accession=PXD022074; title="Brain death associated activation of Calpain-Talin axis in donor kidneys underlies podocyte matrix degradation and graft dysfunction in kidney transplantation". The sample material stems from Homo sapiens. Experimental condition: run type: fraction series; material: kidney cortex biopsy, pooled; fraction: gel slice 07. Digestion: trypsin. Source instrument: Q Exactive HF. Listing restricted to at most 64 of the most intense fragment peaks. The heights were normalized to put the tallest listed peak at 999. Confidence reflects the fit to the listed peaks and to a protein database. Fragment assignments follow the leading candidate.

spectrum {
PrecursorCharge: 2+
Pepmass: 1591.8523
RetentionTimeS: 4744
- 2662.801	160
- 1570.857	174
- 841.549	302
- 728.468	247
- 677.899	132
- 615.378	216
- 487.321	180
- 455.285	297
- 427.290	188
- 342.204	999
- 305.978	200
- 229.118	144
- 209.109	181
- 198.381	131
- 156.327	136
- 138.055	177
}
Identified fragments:
m/z 487.321: y4
m/z 615.378: y5 +Q
m/z 728.468: y6 +L
m/z 841.549: y7 +L
m/z 1570.857: y13
m/z 342.204: b3 +LLD
m/z 455.285: b4 +I
m/z 427.290: a4
m/z 229.118: internal LD
Best candidate: LLDIISEEGNSDGGIVVEDC(cam)LILLQNLLK
How sure: fairly confident
Elemental formula: C139H236N34O48S; Monoisotopic mass: 3181.6792 Da; Share of listed intensity explained: 71%; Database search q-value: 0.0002; Observed mass: 3181.690 Da; Order not fixed by the main ion series: L1-D3, I5-V16, V17-I22, N26-K29